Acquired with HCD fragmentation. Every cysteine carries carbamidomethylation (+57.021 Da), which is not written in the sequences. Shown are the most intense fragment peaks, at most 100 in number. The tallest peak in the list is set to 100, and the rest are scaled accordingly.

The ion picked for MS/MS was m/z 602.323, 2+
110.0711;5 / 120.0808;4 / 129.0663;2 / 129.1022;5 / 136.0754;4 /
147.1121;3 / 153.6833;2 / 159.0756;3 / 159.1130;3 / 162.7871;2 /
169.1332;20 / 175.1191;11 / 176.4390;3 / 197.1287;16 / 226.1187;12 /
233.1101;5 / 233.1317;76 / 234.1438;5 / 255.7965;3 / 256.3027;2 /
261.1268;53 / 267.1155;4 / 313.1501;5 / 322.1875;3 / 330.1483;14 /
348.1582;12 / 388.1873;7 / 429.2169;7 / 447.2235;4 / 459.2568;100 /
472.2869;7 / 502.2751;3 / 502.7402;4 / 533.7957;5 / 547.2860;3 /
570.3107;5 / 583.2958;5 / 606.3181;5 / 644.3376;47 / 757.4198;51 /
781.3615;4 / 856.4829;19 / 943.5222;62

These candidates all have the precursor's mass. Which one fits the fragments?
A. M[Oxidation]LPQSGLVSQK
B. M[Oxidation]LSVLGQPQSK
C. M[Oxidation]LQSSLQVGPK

Selected: B, M[Oxidation]LSVLGQPQSK. Matching b and y ions: 3 for A, 10 for B and 3 for C.

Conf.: secure, 99%
Assigned peaks: y1-H2O 129.1022 | y1 147.1121 | b2-CH4SO 197.1287 | int. QP 226.1187 | a2 233.1317 | y2 234.1438 | b2 261.1268 | int. PQS 313.1501 | b3-H2O 330.1483 | b3 348.1582 | b4-H2O 429.2169 | b4 447.2235 | y4 459.2568 | y6 644.3376 | y7 757.4198 | y8 856.4829 | y9 943.5222